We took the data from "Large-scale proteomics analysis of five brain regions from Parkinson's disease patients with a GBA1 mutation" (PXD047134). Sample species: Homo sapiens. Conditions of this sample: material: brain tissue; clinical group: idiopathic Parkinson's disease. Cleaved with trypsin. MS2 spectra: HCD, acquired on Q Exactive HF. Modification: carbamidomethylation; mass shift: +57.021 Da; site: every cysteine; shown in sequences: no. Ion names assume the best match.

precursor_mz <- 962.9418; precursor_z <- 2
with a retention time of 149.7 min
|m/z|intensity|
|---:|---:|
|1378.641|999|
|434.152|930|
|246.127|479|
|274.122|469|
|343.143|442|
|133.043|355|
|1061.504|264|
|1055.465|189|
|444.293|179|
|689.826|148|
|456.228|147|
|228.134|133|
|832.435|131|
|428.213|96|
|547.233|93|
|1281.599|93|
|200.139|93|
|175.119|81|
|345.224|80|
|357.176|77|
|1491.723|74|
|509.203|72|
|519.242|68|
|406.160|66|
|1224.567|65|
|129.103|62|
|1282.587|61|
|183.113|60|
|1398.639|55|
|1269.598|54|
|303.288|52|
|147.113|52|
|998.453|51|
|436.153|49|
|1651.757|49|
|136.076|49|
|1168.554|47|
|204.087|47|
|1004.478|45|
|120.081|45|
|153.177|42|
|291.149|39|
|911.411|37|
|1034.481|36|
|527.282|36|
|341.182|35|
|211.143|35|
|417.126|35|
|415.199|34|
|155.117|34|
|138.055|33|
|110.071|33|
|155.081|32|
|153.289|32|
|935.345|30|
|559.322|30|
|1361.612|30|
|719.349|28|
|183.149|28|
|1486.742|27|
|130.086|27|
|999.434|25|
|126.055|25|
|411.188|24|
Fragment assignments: 175.119 [y1 +R], 345.224 [y3 +GL], 444.293 [y4 +V], 559.322 [y5 +D], 719.349 [y6 +C], 832.435 [y7 +L], 1004.478 [y9 +GD], 1061.504 [y10 +G], 1224.567 [y11 +Y], 1281.599 [y12 +G], 1378.641 [y13 +P], 689.826 [y13++], 1491.723 [y14 +L], 1651.757 [y15 +C], 274.122 [b2 +CL], 434.152 [b3 +C], 547.233 [b4 +L], 1361.612 [y13-NH3], 133.043 [a1], 246.127 [a2], 406.160 [a3], 519.242 [a4], 155.081 [int(PG)], 183.149 [int(LP-CO)], 211.143 [int(LP)], 136.076 [immonium Y]
Candidate peptides:
  CLCLPGYGGDLCDVGLR (confident, 99%)
Precursor error: +2.6 ppm | Share of listed intensity explained: 67% | Cleavages seen: 13 of 16 | Source protein: Brevican core protein (BCAN, Q96GW7) | Location: 670-686 | Taxon: Homo sapiens | Residues whose order the peaks leave open: C1-L2, G9-D10, G15-L16